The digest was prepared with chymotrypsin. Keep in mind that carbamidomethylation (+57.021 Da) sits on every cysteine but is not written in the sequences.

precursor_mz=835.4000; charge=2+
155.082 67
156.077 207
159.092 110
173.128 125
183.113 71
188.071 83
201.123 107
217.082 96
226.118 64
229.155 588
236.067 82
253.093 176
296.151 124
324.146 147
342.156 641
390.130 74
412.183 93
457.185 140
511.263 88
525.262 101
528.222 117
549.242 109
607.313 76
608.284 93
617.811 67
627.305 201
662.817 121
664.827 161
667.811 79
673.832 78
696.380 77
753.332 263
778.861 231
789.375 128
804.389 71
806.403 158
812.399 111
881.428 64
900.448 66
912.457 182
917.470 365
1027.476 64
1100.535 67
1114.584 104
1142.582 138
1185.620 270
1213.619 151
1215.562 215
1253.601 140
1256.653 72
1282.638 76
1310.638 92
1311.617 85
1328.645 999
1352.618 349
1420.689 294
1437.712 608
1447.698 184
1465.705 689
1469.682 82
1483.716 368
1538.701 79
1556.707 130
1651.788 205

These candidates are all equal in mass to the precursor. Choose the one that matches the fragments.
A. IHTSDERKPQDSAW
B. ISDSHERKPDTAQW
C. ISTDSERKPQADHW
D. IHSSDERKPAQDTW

C, that is, ISTDSERKPQADHW. b and y ions with a match: 3 for A, 5 for B, 19 for C and 3 for D.

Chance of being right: 0.99
Fragment ions:
342.156	y2
457.185	y3
528.222	y4
753.332	y6
881.428	y7
1253.601	y10
627.305	y10++
1469.682	y12
1556.707	y13
778.861	y13++
201.123	b2
789.375	b7
917.470	b8
1142.582	b10
1213.619	b11
607.313	b11++
1328.645	b12
664.827	b12++
1465.705	b13
324.146	y2-H2O
1538.701	y13-H2O
183.113	b2-H2O
900.448	b8-NH3
1310.638	b12-H2O
1311.617	b12-NH3
1447.698	b13-H2O
173.128	a2
1114.584	a10
1185.620	a11
1437.712	a13
217.082	internal TD
226.118	internal PQ
253.093	internal DH
412.183	internal PQAD
549.242	internal PQADH
159.092	imm. W